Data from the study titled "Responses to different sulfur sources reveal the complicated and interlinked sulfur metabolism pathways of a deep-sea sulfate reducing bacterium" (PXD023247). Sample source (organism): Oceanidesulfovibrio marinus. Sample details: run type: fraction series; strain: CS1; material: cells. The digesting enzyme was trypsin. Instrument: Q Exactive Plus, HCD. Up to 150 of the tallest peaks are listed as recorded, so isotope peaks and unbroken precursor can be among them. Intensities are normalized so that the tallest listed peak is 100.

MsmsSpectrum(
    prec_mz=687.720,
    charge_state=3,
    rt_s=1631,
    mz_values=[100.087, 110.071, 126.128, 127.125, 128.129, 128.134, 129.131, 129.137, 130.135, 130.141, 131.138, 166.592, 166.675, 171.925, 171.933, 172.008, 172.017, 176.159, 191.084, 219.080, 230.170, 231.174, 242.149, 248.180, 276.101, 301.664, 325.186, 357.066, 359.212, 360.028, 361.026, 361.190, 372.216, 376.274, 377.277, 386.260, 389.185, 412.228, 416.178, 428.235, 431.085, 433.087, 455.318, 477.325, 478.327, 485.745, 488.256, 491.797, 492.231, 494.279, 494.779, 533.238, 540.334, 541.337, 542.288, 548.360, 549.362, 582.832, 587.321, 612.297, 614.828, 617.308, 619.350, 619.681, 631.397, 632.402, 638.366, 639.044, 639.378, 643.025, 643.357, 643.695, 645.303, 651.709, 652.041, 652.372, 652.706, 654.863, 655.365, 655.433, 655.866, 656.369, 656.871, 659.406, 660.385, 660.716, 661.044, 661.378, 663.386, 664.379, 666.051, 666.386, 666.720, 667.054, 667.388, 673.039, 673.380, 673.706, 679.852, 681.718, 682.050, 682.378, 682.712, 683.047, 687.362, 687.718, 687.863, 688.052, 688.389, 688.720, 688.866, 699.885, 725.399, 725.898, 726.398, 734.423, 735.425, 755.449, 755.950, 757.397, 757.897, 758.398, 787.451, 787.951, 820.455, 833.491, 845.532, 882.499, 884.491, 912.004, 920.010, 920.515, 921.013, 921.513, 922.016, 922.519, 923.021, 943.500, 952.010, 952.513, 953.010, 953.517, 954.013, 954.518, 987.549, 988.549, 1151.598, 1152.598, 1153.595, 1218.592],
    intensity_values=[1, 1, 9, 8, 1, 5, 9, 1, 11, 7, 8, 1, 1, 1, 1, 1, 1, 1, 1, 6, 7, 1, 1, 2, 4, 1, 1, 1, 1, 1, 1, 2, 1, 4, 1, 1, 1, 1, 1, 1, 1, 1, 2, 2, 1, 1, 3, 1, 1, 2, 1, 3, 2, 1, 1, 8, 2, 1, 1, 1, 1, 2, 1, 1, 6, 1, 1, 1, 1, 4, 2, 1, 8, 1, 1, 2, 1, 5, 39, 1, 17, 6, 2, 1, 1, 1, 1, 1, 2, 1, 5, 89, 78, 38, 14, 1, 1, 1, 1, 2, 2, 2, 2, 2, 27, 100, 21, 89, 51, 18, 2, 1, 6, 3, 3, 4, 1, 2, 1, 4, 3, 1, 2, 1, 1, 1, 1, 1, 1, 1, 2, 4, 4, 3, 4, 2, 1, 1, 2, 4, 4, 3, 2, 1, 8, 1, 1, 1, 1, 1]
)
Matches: {"[+229.1629]-EEVRPM[+15.9949]LQVADATK[+229.1629]": 0.99}
Mods: a TMT 6/10/11-plex tag on the N-terminus, oxidation on M6 and a TMT 6/10/11-plex tag on K14; Molecular formula: C83[13C]8H155N21[15N]2O28S; Protein: SAM-dependent methyltransferase (DQK91_07725, A0A6P1ZKL2); Position in protein: 116-129; Taxon: Oceanidesulfovibrio marinus; Precursor neutral mass: 2060.138 Da; Residues the ladder does not order: P5-Q8
Peak labels:
126.13 → reporter
127.13 → reporter
128.13 → reporter
128.13 → reporter
129.13 → reporter
129.14 → reporter
130.14 → reporter
130.14 → reporter
131.14 → reporter
230.17 → cleaved tag
231.17 → cleaved tag M+1
359.21 → b1+
372.22 → b4++
376.27 → y1+
377.28 → y1+ M+1
389.19 → internal M[+15.9949]LQ
412.23 → b5-NH3++
477.33 → y2+
478.33 → y2+ M+1
485.75 → b6-NH3++
488.26 → b2+
542.29 → b7-NH3++
548.36 → y3+
549.36 → y3+ M+1
587.32 → b3+
614.83 → b8++
655.37 → b9-H2O++
655.87 → b9-H2O++ M+1
656.37 → b9-H2O++ M+2
656.87 → b9-H2O++ M+3
663.39 → y4+
666.39 → p-CH4SO+++
666.72 → p-CH4SO+++ M+1
667.05 → p-CH4SO+++ M+2
667.39 → p-CH4SO+++ M+3
681.72 → p-H2O+++
682.05 → p-H2O+++ M+1
687.72 → p+++
688.05 → p+++ M+1
688.39 → p+++ M+2
688.72 → p+++ M+3
699.89 → b10++
734.42 → y5+
735.43 → y5+ M+1
755.45 → y12-CH4SO++
755.95 → y12-CH4SO++ M+1
757.40 → b11++
757.90 → b11++ M+1
758.40 → b11++ M+2
787.45 → y12++
787.95 → y12++ M+1
833.49 → y6+